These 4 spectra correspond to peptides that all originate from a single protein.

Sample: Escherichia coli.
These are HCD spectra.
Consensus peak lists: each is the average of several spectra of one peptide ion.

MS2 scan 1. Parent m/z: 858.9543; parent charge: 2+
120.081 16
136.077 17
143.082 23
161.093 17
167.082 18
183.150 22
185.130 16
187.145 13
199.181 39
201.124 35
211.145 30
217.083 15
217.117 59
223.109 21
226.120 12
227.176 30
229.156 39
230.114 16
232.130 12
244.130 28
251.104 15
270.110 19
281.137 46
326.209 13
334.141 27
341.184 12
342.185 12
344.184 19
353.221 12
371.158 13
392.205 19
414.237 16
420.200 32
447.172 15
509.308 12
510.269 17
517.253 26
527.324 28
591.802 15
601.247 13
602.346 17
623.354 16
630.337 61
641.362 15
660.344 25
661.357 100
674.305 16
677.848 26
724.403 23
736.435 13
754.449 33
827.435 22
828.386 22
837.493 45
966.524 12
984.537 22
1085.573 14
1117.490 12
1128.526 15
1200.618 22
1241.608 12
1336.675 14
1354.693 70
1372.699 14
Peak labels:
| m/z | ion |
|---|---|
| 161.093 | y2 +AA |
| 232.130 | y3 +A |
| 227.176 | b2 +II |
| 527.324 | b6 |
| 641.362 | b8 +GG |
| 754.449 | b9 +I |
| 984.537 | b11 +TE |
| 1085.573 | b12 +T |
| 1200.618 | b13 +D |
| 1372.699 | b15 +AT |
| 143.082 | y2-H2O |
| 353.221 | b4-H2O |
| 509.308 | b6-H2O |
| 623.354 | b8-H2O |
| 736.435 | b9-H2O |
| 837.493 | b10-H2O |
| 966.524 | b11-H2O |
| 1354.693 | b15-H2O |
| 199.181 | a2 |
| 226.120 | int. SGV-H2O |
| 244.130 | int. SGV |
| 344.184 | int. ITE |
| 447.172 | int. TETD |
Proposed sequence: IIGSGVGGITETDATLAAA
Conf.: 99%

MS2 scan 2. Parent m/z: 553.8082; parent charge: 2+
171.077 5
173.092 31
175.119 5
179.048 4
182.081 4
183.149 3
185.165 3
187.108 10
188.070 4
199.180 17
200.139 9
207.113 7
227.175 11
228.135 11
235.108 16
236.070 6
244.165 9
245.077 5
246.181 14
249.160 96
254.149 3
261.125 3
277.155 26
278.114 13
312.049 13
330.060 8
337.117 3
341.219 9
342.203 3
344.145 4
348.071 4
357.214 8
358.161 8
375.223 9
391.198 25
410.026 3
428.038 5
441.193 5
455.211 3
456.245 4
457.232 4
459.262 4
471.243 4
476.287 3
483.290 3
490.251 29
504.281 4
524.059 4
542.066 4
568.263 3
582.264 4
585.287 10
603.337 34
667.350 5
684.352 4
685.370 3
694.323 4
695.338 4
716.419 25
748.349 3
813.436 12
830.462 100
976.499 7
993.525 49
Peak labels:
| m/z | ion |
|---|---|
| 246.181 | y2 +VK |
| 375.223 | y3 +E |
| 490.251 | y4 +D |
| 603.337 | y5 +I |
| 716.419 | y6 +L |
| 830.462 | y7 +N |
| 993.525 | y8 +Y |
| 277.155 | b2 +IY |
| 391.198 | b3 +N |
| 504.281 | b4 +L |
| 357.214 | y3-H2O |
| 813.436 | y7-NH3 |
| 976.499 | y8-NH3 |
| 249.160 | a2 |
| 476.287 | a4 |
| 199.180 | int. LI-CO |
| 200.139 | int. NL-CO |
| 227.175 | int. LI |
| 228.135 | int. NL |
| 245.077 | int. DE |
| 278.114 | int. YN |
| 341.219 | int. NLI |
| 342.203 | int. LID |
| 344.145 | int. DEV |
| 358.161 | int. IDE |
| 456.245 | int. NLID |
| 457.232 | int. IDEV |
| 471.243 | int. LIDE |
Proposed sequence: IYNLIDEVK
Conf.: 99%

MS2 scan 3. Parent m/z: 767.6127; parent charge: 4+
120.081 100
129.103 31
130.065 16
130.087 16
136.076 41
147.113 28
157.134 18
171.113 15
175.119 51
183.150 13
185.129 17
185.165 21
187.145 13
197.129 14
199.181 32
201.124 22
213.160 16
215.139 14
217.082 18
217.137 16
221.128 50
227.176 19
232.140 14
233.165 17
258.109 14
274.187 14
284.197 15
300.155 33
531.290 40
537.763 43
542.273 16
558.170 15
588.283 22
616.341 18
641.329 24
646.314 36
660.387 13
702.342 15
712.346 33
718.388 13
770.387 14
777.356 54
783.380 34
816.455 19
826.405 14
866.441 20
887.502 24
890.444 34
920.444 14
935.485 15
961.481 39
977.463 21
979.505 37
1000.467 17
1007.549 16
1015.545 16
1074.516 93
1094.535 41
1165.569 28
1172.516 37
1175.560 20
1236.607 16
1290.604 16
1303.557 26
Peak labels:
| m/z | ion |
|---|---|
| 175.119 | y1 +R |
| 712.346 | y6 |
| 783.380 | y7 +A |
| 920.444 | y8 +H |
| 977.463 | y9 +G |
| 1074.516 | y10 +P |
| 537.763 | y10 2+ |
| 1175.560 | y11 +T |
| 588.283 | y11 2+ |
| 1290.604 | y12 +D |
| 702.342 | y13 2+ +L |
| 826.405 | y15 2+ +TF |
| 171.113 | b2 +IG |
| 542.273 | b5 +AYH |
| 641.329 | b6 +V |
| 770.387 | b7 +E |
| 1000.467 | b9 +TE |
| 1172.516 | b11 +N(deam)G |
| 1303.557 | b12 +M |
| 187.145 | int. IT-CO |
| 197.129 | int. IT-H2O |
| 215.139 | int. IT |
| 217.082 | int. DT |
| 120.081 | F immonium |
| 136.076 | Y immonium |
Proposed sequence: IGAYHVETEN(deam)GMITFLDTPGHAAFTSMR
Conf.: 99%

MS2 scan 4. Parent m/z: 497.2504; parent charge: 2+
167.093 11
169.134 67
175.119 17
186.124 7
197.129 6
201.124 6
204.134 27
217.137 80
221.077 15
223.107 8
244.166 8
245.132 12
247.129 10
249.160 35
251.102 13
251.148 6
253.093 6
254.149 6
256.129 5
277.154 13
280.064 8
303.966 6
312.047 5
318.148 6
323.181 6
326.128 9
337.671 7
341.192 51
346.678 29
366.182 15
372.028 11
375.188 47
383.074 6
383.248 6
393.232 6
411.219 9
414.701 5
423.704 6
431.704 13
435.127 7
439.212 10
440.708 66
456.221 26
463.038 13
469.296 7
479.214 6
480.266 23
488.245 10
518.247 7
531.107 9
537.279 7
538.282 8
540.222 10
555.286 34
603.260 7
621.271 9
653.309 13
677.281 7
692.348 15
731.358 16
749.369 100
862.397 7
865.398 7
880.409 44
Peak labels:
| m/z | ion |
|---|---|
| 204.134 | y2 +GK |
| 341.192 | y3 +H |
| 456.221 | y4 +D |
| 555.286 | y5 +V |
| 692.348 | y6 +H |
| 346.678 | y6 2+ |
| 749.369 | y7 +G |
| 375.188 | y7 2+ |
| 880.409 | y8 +M |
| 440.708 | y8 2+ |
| 245.132 | b2 +IM |
| 439.212 | b4 +GH |
| 538.282 | b5 +V |
| 653.309 | b6 +D |
| 186.124 | y2-H2O |
| 323.181 | y3-H2O |
| 537.279 | y5-H2O |
| 337.671 | y6-H2O 2+ |
| 731.358 | y7-H2O |
| 366.182 | y7-H2O 2+ |
| 862.397 | y8-H2O |
| 431.704 | y8-H2O 2+ |
| 318.148 | b6-H2O 2+ |
| 217.137 | a2 |
| 411.219 | a4 |
| 488.245 | precursor-H2O 2+ |
| 253.093 | int. DH |
| 326.128 | int. MGH |
Proposed sequence: IMGHVDHGK
Conf.: 99%

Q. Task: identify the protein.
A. Translation initiation factor IF-2 (infB, P0A705).

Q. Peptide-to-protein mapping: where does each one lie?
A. IMGHVDHGK (396-404), IGAYHVETENGMITFLDTPGHAAFTSMR (428-455), IIGSGVGGITETDATLAAA (720-738), IYNLIDEVK (771-779).

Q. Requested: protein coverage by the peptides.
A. The peptides cover 65 of the 890 residues, i.e. 7%.